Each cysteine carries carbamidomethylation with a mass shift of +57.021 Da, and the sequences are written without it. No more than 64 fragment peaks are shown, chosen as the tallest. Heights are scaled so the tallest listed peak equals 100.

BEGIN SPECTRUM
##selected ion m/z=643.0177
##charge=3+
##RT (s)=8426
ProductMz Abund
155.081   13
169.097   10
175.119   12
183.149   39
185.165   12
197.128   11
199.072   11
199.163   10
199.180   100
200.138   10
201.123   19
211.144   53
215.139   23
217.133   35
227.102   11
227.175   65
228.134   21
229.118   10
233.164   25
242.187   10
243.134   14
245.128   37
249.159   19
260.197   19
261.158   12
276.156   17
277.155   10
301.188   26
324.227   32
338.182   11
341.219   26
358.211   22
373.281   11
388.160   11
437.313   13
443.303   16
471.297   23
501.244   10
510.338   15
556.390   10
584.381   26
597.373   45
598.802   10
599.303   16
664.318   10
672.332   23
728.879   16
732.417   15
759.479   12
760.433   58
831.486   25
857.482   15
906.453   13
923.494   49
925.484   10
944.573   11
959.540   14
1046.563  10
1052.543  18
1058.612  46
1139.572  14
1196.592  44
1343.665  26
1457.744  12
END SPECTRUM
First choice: FPLILFGSEYYSHLLK
Estimated confidence: very high
Modified residues: none | Elemental formula: C96H139N19O23 | Calculated mass: 1926.0291 Da | Precursor error: +1.1 ppm | Intensity explained: 44% | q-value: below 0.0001 | Measured neutral mass: 1926.031 Da | Order taken from the database: F1-P2, L15-K16
Fragment annotation: a2 (217.133), y2-H2O (242.187), b2 (245.128), y2 (260.197), internal PLI (324.227), internal SHL (338.182), b3 (358.211), y3 (373.281), internal YSH (388.160), internal PLIL (437.313), a4 (443.303), b4 (471.297), internal YSHL (501.244), y4 (510.338), b5 (584.381), y5 (597.373), y10^2+ (598.802), y11^2+ (672.332), y12^2+ (728.879), y6 (760.433), b8-H2O (857.482), y7 (923.494), y8 (1052.543), y9 (1139.572), y10 (1196.592), y11 (1343.665)

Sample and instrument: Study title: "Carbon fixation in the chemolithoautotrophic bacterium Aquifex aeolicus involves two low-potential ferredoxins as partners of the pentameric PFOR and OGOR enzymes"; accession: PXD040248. The sample originates from Aquifex aeolicus. Experimental condition: strain: VF5; material: cells; medium: SME mineral medium with thiosulfate under H2/CO2; time: late exponential phase; extract: total protein extract (5% SDS), S-Trap digestion. Enzyme used for proteolysis: trypsin. Acquired on Q Exactive with HCD.